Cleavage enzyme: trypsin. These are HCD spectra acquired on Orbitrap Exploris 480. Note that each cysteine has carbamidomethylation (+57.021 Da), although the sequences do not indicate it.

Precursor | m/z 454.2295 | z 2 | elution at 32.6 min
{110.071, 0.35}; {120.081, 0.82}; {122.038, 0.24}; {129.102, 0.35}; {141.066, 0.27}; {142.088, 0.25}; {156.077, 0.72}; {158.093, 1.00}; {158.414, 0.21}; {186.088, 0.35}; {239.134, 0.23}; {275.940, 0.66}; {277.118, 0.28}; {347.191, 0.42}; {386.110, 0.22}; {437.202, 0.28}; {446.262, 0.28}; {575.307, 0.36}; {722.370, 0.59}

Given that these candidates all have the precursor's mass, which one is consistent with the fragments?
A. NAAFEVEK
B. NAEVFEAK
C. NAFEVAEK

C, namely NAFEVAEK.

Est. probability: 0.99
Annotation: Imm-F at 120.08, y1-H2O at 129.10, a2 at 158.09, b2 at 186.09, int FE at 277.12, y3 at 347.19, y4 at 446.26, y5 at 575.31, y6 at 722.37